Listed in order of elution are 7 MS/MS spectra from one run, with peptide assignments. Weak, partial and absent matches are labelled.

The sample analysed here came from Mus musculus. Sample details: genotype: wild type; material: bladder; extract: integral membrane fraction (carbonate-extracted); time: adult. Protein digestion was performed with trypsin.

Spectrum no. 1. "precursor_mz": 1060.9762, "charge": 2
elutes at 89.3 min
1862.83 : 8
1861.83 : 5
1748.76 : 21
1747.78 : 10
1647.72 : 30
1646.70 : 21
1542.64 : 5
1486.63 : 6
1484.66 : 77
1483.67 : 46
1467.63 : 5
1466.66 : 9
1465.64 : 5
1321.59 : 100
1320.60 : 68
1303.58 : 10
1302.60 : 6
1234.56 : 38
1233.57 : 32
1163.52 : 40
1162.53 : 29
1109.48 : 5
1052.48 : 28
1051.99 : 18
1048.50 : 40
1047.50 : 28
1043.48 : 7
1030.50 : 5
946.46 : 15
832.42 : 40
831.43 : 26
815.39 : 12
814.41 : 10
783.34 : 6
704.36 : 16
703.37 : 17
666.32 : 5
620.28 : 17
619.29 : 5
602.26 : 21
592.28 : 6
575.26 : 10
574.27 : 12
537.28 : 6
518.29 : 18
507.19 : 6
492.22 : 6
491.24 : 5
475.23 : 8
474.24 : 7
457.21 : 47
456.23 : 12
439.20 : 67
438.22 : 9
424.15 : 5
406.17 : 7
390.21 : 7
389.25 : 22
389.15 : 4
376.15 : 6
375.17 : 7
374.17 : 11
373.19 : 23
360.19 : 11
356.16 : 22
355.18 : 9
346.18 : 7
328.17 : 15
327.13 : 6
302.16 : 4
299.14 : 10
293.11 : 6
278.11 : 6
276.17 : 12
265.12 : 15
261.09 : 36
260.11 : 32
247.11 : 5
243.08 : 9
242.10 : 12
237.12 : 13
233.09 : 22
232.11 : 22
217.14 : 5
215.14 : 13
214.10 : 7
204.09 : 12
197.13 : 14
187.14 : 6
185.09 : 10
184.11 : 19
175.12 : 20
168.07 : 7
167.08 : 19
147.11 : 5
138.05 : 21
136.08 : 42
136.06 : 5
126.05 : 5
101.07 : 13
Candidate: QMLTYYSADTDQGQ(+0.98)ELTR (very low, 35%); or QMLTYYSADTDQ(+0.98)GQELTR (very low, 25%)
Peak annotations (first sequence):
* 175.12 = y1
* 276.17 = y2
* 389.25 = y3
* 518.29 = y4
* 704.36 = y6
* 832.42 = y7
* 1048.50 = y9
* 1163.52 = y10
* 1234.56 = y11
* 1321.59 = y12
* 1484.66 = y13
* 1647.72 = y14
* 1748.76 = y15
* 1861.83 = y16
* 260.11 = b2
* 373.19 = b3
* 474.24 = b4
* 814.41 = y7-H2O
* 815.39 = y7-NH3
* 1030.50 = y9-H2O
* 1303.58 = y12-H2O
* 1466.66 = y13-H2O
* 1467.63 = y13-NH3
* 242.10 = b2-H2O
* 243.08 = b2-NH3
* 355.18 = b3-H2O
* 356.16 = b3-NH3
* 456.23 = b4-H2O
* 457.21 = b4-NH3
* 619.29 = b5-H2O
* 620.28 = b5-NH3
* 783.34 = b6-NH3
* 101.07 = a1
* 232.11 = a2
* 1052.48 = p-NH3^2
* 187.14 = internal-LT-CO
* 197.13 = internal-LT-H2O
* 215.14 = internal-LT
* 237.12 = internal-TY-CO
* 247.11 = internal-TY-H2O
* 265.12 = internal-TY
* 299.14 = internal-YY-CO
* 327.13 = internal-YY
* 328.17 = internal-MLT-H2O
* 346.18 = internal-MLT
* 136.08 = immonium Y
* 1862.83 = y16+i

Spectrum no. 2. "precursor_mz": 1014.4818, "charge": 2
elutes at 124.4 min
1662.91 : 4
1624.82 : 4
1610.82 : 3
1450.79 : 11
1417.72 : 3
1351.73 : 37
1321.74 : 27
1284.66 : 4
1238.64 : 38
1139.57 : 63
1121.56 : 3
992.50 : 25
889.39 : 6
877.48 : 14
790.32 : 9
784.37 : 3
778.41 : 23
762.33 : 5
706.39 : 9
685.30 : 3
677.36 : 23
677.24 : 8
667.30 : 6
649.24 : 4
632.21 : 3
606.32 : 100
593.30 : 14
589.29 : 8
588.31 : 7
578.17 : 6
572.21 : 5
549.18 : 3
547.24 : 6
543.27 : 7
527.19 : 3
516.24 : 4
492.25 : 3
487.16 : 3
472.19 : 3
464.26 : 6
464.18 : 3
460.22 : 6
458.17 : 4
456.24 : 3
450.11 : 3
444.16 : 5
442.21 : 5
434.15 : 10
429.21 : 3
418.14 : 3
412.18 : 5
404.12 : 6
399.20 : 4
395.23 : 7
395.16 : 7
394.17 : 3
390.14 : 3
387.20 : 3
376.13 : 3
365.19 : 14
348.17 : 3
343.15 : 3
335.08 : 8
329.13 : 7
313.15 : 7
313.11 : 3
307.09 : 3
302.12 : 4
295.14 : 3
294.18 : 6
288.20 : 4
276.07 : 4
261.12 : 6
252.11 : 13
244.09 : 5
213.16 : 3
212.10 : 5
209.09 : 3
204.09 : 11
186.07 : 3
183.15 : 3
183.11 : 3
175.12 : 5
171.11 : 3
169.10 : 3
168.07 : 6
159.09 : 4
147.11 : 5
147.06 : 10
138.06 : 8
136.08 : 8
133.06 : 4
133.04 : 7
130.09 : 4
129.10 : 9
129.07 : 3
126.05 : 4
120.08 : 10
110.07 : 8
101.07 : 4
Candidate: GADC(+57.02)C(+71.04)VLVFDVTAPNTFK (high, 90%)
Peak annotations:
* 147.11 = y1
* 294.18 = y2
* 395.23 = y3
* 606.32 = y5
* 677.36 = y6
* 778.41 = y7
* 877.48 = y8
* 992.50 = y9
* 1139.57 = y10
* 1238.64 = y11
* 1351.73 = y12
* 1450.79 = y13
* 129.07 = b2
* 244.09 = b3
* 404.12 = b4
* 578.17 = b5
* 677.24 = b6
* 790.32 = b7
* 889.39 = b8
* 129.10 = y1-H2O
* 130.09 = y1-NH3
* 492.25 = y4-NH3
* 588.31 = y5-H2O
* 589.29 = y5-NH3
* 1121.56 = y10-H2O
* 101.07 = a2
* 376.13 = a4
* 649.24 = a6
* 762.33 = a7
* 169.10 = internal-AP
* 212.10 = internal-PN
* 213.16 = internal-VL
* 276.07 = internal-DC(+57.02)
* 295.14 = internal-PNT-H2O
* 307.09 = internal-C(+57.02)C(+71.04)-CO
* 313.15 = internal-PNT
* 335.08 = internal-C(+57.02)C(+71.04)
* 387.20 = internal-C(+71.04)VL
* 434.15 = internal-C(+57.02)C(+71.04)V
* 450.11 = internal-DC(+57.02)C(+71.04)
* 460.22 = internal-PNTF
* 547.24 = internal-C(+57.02)C(+71.04)VL
* 549.18 = internal-DC(+57.02)C(+71.04)V
* 120.08 = immonium F
* 133.04 = immonium C(cam)

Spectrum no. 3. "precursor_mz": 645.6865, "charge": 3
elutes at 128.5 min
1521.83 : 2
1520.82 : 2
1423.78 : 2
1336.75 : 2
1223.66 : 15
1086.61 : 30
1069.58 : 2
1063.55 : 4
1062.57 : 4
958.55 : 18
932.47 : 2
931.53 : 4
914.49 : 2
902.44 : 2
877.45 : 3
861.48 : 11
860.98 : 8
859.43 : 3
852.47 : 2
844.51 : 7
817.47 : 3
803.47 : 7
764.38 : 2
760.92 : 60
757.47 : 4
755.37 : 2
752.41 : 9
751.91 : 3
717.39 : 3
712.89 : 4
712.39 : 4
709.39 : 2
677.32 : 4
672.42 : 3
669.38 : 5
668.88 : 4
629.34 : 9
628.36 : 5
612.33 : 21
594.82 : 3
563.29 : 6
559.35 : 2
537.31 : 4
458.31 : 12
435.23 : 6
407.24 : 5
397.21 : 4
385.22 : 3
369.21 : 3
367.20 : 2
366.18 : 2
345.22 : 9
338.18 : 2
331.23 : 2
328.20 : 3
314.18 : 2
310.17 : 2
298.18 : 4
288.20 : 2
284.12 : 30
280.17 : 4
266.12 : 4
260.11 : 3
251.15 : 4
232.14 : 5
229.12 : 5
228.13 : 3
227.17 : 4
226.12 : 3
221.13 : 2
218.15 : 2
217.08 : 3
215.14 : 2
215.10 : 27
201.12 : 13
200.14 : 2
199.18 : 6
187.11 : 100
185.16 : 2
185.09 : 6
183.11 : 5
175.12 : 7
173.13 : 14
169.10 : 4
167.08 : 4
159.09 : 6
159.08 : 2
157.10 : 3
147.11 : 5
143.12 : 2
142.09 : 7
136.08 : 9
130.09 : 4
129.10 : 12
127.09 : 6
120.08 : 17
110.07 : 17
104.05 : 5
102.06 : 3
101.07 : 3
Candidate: unassigned

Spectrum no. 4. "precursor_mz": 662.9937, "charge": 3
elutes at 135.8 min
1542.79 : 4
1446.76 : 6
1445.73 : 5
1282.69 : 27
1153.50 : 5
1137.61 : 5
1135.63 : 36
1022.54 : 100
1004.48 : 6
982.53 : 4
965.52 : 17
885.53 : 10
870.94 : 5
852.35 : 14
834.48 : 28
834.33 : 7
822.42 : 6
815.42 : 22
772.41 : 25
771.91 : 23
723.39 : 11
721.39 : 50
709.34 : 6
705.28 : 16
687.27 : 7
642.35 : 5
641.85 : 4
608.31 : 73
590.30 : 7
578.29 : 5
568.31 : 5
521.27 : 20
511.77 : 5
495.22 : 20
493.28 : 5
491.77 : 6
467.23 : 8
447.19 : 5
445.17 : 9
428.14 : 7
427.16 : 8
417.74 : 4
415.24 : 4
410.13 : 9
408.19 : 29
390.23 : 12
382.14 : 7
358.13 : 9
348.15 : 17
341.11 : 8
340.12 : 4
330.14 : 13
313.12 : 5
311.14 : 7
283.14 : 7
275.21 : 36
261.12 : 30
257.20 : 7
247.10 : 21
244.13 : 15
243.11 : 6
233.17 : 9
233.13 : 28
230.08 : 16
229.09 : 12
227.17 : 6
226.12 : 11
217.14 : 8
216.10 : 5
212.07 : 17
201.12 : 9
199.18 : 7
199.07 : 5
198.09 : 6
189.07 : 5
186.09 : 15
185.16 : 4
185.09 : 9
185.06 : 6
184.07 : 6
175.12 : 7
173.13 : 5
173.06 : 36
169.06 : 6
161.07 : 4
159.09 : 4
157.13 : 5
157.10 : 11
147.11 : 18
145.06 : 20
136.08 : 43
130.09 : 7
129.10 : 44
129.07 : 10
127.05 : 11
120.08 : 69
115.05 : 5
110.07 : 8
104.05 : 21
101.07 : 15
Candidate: N(+0.98)GGQSPYFIGMLISMDKK (high, 95%)
Peak annotations:
* 147.11 = y1
* 275.21 = y2
* 390.23 = y3
* 521.27 = y4
* 608.31 = y5
* 721.39 = y6
* 834.48 = y7
* 417.74 = y7^2
* 965.52 = y8
* 1022.54 = y9
* 511.77 = y9^2
* 1135.63 = y10
* 568.31 = y10^2
* 1282.69 = y11
* 641.85 = y11^2
* 1445.73 = y12
* 723.39 = y12^2
* 1542.79 = y13
* 771.91 = y13^2
* 815.42 = y14^2
* 173.06 = b2
* 230.08 = b3
* 358.13 = b4
* 445.17 = b5
* 705.28 = b7
* 852.35 = b8
* 1153.50 = b11
* 129.10 = y1-H2O
* 130.09 = y1-NH3
* 257.20 = y2-H2O
* 590.30 = y5-H2O
* 870.94 = y15-NH3^2
* 212.07 = b3-H2O
* 340.12 = b4-H2O
* 341.11 = b4-NH3
* 427.16 = b5-H2O
* 428.14 = b5-NH3
* 687.27 = b7-H2O
* 834.33 = b8-H2O
* 145.06 = a2
* 330.14 = a4
* 115.05 = internal-GG
* 157.10 = internal-SP-CO
* 161.07 = internal-GM-CO
* 173.13 = internal-IS-CO
* 185.09 = internal-SP
* 186.09 = internal-GQ
* 189.07 = internal-GM
* 198.09 = internal-QS-H2O
* 199.18 = internal-LI-CO
* 201.12 = internal-IS
* 216.10 = internal-QS
* 227.17 = internal-LI
* 233.13 = internal-PY-CO
* 243.11 = internal-GGQ
* 244.13 = internal-DK
* 261.12 = internal-PY
* 283.14 = internal-YF-CO
* 311.14 = internal-YF
* 348.15 = internal-SPY
* 408.19 = internal-PYF
* 415.24 = internal-IGML
* 447.19 = internal-ISMD
* 495.22 = internal-SPYF
* 578.29 = internal-PYFIG
* 709.34 = internal-PYFIGM
* 101.07 = immonium Q
* 104.05 = immonium M
* 120.08 = immonium F
* 136.08 = immonium Y
* 642.35 = y11^2+i
* 772.41 = y13^2+i

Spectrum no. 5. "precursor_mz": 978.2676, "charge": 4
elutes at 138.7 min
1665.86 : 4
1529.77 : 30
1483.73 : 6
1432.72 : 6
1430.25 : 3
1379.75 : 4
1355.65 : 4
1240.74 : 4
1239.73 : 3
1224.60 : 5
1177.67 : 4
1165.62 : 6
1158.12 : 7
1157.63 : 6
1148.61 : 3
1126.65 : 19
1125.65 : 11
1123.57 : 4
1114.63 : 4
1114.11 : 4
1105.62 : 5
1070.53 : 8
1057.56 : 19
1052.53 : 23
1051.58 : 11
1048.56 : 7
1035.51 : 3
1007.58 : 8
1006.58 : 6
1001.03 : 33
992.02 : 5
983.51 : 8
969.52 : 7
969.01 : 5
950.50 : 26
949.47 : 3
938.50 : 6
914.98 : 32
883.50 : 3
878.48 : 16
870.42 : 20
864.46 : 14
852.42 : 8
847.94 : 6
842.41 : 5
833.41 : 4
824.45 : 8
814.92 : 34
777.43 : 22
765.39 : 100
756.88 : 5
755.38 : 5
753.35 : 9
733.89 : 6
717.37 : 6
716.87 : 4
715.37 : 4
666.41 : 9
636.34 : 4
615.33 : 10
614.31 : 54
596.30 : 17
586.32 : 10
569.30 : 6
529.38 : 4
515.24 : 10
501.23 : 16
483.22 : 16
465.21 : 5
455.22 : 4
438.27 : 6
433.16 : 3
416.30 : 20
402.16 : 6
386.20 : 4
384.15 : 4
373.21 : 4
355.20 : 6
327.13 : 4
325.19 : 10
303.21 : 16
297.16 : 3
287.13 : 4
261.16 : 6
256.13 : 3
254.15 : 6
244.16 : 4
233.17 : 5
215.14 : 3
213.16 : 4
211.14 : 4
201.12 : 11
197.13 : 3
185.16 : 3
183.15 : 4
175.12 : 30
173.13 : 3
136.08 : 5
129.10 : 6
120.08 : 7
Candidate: VGSAADIPINISETDLSLLTATVVPPSGREEPC(+47.98)LLKR (high, 85%)
Peak annotations:
* 175.12 = y1
* 303.21 = y2
* 416.30 = y3
* 529.38 = y4
* 777.43 = y6
* 1035.51 = y8
* 596.30 = y9^2
* 1432.72 = y12
* 716.87 = y12^2
* 1529.77 = y13
* 765.39 = y13^2
* 814.92 = y14^2
* 864.46 = y15^2
* 914.98 = y16^2
* 950.50 = y17^2
* 1001.03 = y18^2
* 1057.56 = y19^2
* 1114.11 = y20^2
* 1157.63 = y21^2
* 1430.25 = y26^2
* 386.20 = b5
* 501.23 = b6
* 614.31 = b7
* 824.45 = b9
* 938.50 = b10
* 1051.58 = b11
* 1483.73 = b15
* 756.88 = y13-NH3^2
* 992.02 = y18-H2O^2
* 1048.56 = y19-H2O^2
* 1148.61 = y21-H2O^2
* 297.16 = b4-H2O
* 483.22 = b6-H2O
* 129.10 = a2
* 586.32 = a7
* 173.13 = internal-IS-CO
* 183.15 = internal-IP-CO
* 197.13 = internal-VP
* 201.12 = internal-IS
* 211.14 = internal-IP
* 215.14 = internal-LT
* 287.13 = internal-GSAA
* 325.19 = internal-PIN
* 373.21 = internal-TATV
* 433.16 = internal-SETD
* 438.27 = internal-IPIN
* 717.37 = y12^2+i

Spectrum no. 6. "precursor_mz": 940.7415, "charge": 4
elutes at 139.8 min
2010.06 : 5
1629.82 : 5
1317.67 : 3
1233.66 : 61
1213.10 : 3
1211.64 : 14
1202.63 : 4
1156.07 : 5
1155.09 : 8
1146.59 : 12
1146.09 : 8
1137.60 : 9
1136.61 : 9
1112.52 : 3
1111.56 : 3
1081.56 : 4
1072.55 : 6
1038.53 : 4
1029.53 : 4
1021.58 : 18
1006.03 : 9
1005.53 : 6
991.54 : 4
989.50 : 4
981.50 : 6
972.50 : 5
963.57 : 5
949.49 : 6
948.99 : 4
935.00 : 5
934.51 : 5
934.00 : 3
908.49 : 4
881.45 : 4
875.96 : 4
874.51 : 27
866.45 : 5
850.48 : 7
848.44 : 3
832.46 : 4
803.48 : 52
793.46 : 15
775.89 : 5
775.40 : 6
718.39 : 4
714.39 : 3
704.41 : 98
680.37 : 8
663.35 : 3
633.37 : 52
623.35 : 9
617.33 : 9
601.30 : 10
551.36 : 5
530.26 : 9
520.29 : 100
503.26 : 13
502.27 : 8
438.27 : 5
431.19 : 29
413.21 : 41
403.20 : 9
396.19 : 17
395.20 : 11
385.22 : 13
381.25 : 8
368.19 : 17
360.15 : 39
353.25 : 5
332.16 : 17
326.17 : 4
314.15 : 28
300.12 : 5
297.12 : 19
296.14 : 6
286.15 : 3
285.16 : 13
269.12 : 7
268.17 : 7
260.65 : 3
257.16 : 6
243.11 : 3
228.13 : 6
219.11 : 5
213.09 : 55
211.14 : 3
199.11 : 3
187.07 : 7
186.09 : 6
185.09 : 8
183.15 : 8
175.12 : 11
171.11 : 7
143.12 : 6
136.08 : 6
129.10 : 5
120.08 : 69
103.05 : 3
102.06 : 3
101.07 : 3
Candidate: unassigned

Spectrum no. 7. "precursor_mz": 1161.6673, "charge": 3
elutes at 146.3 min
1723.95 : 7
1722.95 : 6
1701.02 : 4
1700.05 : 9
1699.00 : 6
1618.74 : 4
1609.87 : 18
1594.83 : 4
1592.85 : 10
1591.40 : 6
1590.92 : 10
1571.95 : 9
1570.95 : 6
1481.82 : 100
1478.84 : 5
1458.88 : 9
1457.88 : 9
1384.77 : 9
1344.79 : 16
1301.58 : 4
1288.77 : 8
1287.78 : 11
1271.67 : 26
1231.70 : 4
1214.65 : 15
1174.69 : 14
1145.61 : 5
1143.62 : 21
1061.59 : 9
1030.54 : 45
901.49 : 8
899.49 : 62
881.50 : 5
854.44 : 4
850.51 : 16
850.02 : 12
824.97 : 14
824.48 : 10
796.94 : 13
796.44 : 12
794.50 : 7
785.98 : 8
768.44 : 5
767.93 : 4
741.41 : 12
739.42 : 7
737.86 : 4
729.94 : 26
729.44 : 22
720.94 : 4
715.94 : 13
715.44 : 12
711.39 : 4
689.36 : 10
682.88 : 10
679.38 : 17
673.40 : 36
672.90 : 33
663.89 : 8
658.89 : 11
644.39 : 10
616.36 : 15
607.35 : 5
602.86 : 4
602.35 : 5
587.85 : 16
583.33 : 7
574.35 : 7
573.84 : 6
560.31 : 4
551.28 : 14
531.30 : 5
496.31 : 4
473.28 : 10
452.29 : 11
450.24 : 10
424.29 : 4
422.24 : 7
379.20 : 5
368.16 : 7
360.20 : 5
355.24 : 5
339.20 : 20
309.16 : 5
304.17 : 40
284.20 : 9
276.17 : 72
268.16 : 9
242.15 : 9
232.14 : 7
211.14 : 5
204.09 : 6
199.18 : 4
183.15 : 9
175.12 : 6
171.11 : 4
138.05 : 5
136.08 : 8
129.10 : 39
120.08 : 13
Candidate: (+57.02)-VFPPNLEKPTLAIIGLIQPLGAIMPISELQGR (moderate, 75%)
Peak annotations:
* 175.12 = y1
* 232.14 = y2
* 360.20 = y3
* 473.28 = y4
* 689.36 = y6
* 899.49 = y8
* 1030.54 = y9
* 1143.62 = y10
* 1214.65 = y11
* 1271.67 = y12
* 1384.77 = y13
* 1481.82 = y14
* 741.41 = y14^2
* 1609.87 = y15
* 1722.95 = y16
* 304.17 = b2
* 854.44 = b7
* 682.88 = b12^2
* 739.42 = b13^2
* 1590.92 = b14
* 824.48 = b15^2
* 1592.85 = y15-NH3
* 796.44 = y15-H2O^2
* 796.94 = y15-NH3^2
* 1061.59 = b9-H2O
* 129.10 = a1
* 276.17 = a2
* 171.11 = internal-IG
* 183.15 = internal-PL-CO
* 211.14 = internal-PL
* 242.15 = internal-IQ
* 268.16 = internal-PLG
* 284.20 = internal-IIG
* 309.16 = internal-PPN
* 339.20 = internal-IQP
* 355.24 = internal-LIQ
* 422.24 = internal-PPNL
* 452.29 = internal-LIQP
* 551.28 = internal-PPNLE
* 583.33 = internal-PLGAIM
* 679.38 = internal-PPNLEK
* 120.08 = immonium F
* 824.97 = b15^2+i
* 1723.95 = y16+i